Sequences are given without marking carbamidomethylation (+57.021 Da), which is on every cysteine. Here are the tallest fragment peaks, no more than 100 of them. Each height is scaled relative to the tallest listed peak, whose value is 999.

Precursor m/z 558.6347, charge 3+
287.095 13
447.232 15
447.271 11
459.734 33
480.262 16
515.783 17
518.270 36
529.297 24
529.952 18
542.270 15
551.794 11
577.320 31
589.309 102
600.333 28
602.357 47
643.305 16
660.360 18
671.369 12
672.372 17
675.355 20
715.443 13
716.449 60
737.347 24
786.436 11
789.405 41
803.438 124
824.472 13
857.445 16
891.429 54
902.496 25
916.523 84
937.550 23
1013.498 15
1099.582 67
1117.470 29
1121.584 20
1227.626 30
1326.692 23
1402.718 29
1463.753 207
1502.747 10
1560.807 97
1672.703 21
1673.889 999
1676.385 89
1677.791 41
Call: LPHVK(+86.04)YICPHAPR
Probability correct: 90%
Other possibilities: none found
Calculated monoisotopic mass: 1672.8872 Da; Error: -2.9 ppm; Intensity explained: 61%; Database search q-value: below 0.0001; Source protein: Acyl-protein thioesterase 2 (Lypla2, Q9WTL7); Residues: 49-61; Species: Mus musculus
Fragment annotation:
| m/z | ion |
|---|---|
| 447.271 | b4 |
| 480.262 | y4 |
| 577.320 | y5 |
| 589.309 | b9-NH3 2+ |
| 737.347 | y6 |
| 824.472 | b6 |
| 937.550 | b7 |
| 1013.498 | y8 |
| 1227.626 | y9 |
| 1326.692 | y10 |
| 1402.718 | b11 |
| 1463.753 | y11 |
| 1560.807 | y12 |
| 1673.889 | precursor |

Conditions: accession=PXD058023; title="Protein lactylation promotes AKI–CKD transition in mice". Sample: Mus musculus. Protease for the digest: trypsin. Acquisition instrument: timsTOF Pro. The software merged each recognised isotope cluster into one peak at charge 1.